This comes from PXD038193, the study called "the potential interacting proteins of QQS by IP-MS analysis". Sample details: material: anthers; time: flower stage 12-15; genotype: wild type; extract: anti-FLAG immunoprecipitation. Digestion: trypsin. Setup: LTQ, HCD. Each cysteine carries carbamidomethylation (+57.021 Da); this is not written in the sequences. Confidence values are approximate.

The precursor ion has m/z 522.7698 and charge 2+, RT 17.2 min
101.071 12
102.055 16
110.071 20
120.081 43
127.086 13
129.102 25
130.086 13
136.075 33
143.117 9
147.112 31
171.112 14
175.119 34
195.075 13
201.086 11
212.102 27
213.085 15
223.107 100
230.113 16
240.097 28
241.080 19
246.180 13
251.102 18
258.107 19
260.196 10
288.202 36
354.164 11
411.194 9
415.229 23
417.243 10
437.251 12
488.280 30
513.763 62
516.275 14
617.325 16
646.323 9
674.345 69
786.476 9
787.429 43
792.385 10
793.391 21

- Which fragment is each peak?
  m/z 175.119: y_1
m/z 288.202: y_2
m/z 417.243: y_3
m/z 488.280: y_4
m/z 617.325: y_5
m/z 674.345: y_6
m/z 787.429: y_7
m/z 258.107: b_2
m/z 240.097: b_2-H2O
m/z 241.080: b_2-NH3
m/z 354.164: b_3-NH3
m/z 101.071: a_1
m/z 230.113: a_2
m/z 513.763: p-H2O^2
m/z 143.117: LG-CO internal
m/z 171.112: LG internal
m/z 201.086: EA internal
m/z 102.055: immonium E

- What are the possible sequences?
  {"QELGEAELR": 0.99}